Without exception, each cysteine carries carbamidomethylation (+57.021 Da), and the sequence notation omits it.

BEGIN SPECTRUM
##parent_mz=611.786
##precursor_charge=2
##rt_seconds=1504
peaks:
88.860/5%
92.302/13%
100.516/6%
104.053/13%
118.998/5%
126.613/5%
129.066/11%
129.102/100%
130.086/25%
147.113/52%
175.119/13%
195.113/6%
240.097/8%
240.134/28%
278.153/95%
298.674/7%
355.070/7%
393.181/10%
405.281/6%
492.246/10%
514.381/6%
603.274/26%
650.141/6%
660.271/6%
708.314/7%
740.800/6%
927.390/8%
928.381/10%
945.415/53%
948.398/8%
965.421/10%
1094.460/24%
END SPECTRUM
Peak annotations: y1-H2O 129.102; y2 278.153; b8 945.415; y1 147.113; b2-H2O 240.134; prec-NH3++ 603.274; y1-NH3 130.086; y9 1094.460; imm M 104.053; y3 393.181; y4 492.246; b8-NH3 928.381; y8 965.421; b8-H2O 927.390; y8-NH3 948.398; y6 708.314
Putative peptide: KEQESEVDMK
Probability correct: 99%
Modified residues: none
Elemental formula: C49H83N13O21S
Calculated monoisotopic mass: 1221.5547 Da
Backbone bonds with an ion: 7 of 9
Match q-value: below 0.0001
Precursor neutral mass: 1221.557 Da

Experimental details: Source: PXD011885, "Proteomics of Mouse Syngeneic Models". The sample material stems from Mus musculus. Sample conditions: strain: MC38; tumor type: colorectal cancer; extract: membrane-enriched fraction. Proteins were digested with trypsin. Instrument used: Q Exactive. Fragmentation used: HCD.